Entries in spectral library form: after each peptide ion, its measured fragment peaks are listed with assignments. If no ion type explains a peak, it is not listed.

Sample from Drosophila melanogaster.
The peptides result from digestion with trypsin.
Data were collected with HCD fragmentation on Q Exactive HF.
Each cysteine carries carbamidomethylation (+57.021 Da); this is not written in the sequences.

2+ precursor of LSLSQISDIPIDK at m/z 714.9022
101.071 12 Q immonium
129.102 5 y1-H2O
130.087 4 y1-NH3
147.113 15 y1
173.128 23 a2
183.113 5 b2-H2O
201.124 36 b2
216.099 16 int(SQ)
262.139 27 y2
296.197 15 b3-H2O
326.172 13 int(DIP)
329.183 10 int(LSQ)
401.235 4 b4
472.277 100 y4
585.363 23 y5
700.391 4 y6
787.420 34 y7
900.506 26 y8
1028.572 5 y9
1115.592 21 y10
ID confidence: 0.99

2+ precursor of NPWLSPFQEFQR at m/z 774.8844
120.081 9 F immonium
159.092 49 W immonium
175.118 9 y1
184.108 10 a2
195.076 6 b2-NH3
212.102 7 b2
256.144 9 int(PW-CO)
284.140 21 int(PW)
380.171 3 b3-H2O
381.155 25 b3-NH3
397.224 3 int(PWL)
398.182 42 b3
450.245 8 y3
476.237 6 y7^2
494.239 7 b4-NH3
511.263 3 b4
579.289 7 y4
707.343 7 y5
854.418 8 y6
934.443 4 y7-NH3
951.469 77 y7
1021.481 3 y8-NH3
1038.501 100 y8
1151.586 56 y9
1337.675 17 y10
ID confidence: 0.99

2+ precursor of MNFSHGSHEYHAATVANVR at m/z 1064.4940
175.119 49 y1
459.268 21 y4
659.383 37 y6
674.277 37 b6
730.415 58 y7
761.297 42 b7
801.458 62 y8
824.898 57 y15^2
868.411 40 y16^2
898.360 18 b8
919.384 14 b17-NH3^2
938.519 99 y9
941.951 20 y17^2
1027.407 57 b9
1055.484 45 precursor-H2O^2
1101.588 87 y10
1190.465 23 b10
1230.621 60 y11
1327.520 23 b11
1367.674 83 y12
1398.574 21 b12
1454.705 50 y13
1511.746 100 y14
1648.773 13 y15
ID confidence: 0.99

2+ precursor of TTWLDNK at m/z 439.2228
74.061 45 a1
84.081 20 K-NH3 immonium
86.097 94 L/I immonium
129.102 48 y1-H2O
130.086 100 y1-NH3
147.113 21 y1
159.092 60 W immonium
175.107 92 a2
185.092 13 b2-H2O
203.102 40 b2
244.129 8 y2-NH3
261.156 68 y2
288.133 8 int(TW)
329.664 15 y5-NH3^2
376.181 38 y3
415.197 5 int(WLD)
489.266 41 y4
675.347 26 y5
ID confidence: 0.99

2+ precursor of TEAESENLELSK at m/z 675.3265
102.055 10 E immonium
129.103 13 y1-H2O
147.113 10 y1
173.092 10 int(EA-CO)
201.087 12 int(EA)
201.124 4 int(LS)
203.103 100 a2
213.087 5 b2-H2O
228.134 5 int(NL)
231.098 97 b2
234.145 18 y2
284.124 8 b3-H2O
302.135 25 b3
331.125 5 int(SEN)
347.229 18 y3
444.209 5 int(SENL)
458.262 5 y4-H2O
476.272 15 y4
589.356 6 y5
703.399 13 y6
832.444 10 y7
919.474 46 y8
1030.501 6 y9-H2O
1048.514 19 y9
1101.541 4 y10-H2O
1102.538 5 y10-H2O M+1
1119.553 51 y10
ID confidence: 0.99

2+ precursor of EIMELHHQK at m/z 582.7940
84.045 21 E-H2O immonium
84.081 25 K-NH3 immonium
86.097 19 L/I immonium
102.055 21 a1
104.053 34 M immonium
110.072 34 H immonium
129.102 40 y1-H2O
130.086 12 y1-NH3
147.113 17 y1
215.139 100 a2
243.134 27 b2
258.144 19 y2-NH3
261.091 20 int(ME)
266.124 11 int(HQ)
275.126 11 int(HH)
275.171 12 y2
412.229 39 y3
461.733 15 y7^2
549.292 23 y4
573.791 11 precursor-H2O^2
791.415 17 y6
922.456 32 y7
ID confidence: 0.99